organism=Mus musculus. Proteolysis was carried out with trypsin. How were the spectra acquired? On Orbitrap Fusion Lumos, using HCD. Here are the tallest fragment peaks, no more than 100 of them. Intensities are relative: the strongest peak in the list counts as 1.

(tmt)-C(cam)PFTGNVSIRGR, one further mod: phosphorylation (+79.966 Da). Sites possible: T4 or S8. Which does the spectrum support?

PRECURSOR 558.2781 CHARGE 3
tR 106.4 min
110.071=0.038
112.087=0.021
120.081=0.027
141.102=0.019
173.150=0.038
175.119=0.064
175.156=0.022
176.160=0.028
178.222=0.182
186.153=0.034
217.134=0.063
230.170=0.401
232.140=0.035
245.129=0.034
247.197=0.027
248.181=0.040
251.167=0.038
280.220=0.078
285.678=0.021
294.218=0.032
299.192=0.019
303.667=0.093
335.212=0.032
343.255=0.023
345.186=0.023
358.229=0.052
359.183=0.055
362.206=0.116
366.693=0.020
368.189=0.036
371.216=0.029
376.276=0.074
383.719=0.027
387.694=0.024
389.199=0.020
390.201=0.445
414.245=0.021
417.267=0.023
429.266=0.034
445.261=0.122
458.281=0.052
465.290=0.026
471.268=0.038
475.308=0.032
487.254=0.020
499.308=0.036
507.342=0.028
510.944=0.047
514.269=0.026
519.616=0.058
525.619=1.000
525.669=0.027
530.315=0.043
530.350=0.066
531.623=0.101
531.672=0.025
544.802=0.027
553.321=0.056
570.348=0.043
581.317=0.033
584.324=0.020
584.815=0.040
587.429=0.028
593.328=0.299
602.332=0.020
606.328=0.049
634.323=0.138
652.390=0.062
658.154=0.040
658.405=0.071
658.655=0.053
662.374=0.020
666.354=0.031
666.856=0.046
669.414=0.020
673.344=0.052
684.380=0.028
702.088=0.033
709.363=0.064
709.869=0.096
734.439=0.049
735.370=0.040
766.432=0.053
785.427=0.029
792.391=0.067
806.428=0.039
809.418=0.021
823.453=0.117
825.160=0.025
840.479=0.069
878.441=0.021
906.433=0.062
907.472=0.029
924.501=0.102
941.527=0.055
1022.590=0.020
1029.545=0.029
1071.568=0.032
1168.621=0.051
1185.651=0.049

Take b4 at 735.370, b5 at 792.391 and b6 at 906.433: this evidence fits S8 and not T4. Site = S8; peptide = (tmt)-C(cam)PFTGNVS(ph)IRGR.

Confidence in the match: 0.99
Identified fragments:
y1: 175.119
y2: 232.140
y4++: 251.167
b1: 390.201
b2: 487.254
b3: 634.323
b4: 735.370
b5: 792.391
b6: 906.433
y3-NH3: 371.216
y5-H3PO4: 570.348
y5-H3PO4++: 285.678
y6-H3PO4: 669.414
y6-H3PO4++: 335.212
y8-H3PO4: 840.479
y9-H3PO4: 941.527
y9-H3PO4++: 471.268
y10-H3PO4++: 544.802
y11-H3PO4: 1185.651
y11-H3PO4++: 593.328
a1: 362.206
a3: 606.328
a6: 878.441
parent-H3PO4+++: 525.619
int(PF-CO): 217.134
int(PF): 245.129
Imm-R-NH3: 112.087
Imm-F: 120.081
cleaved tag: 230.170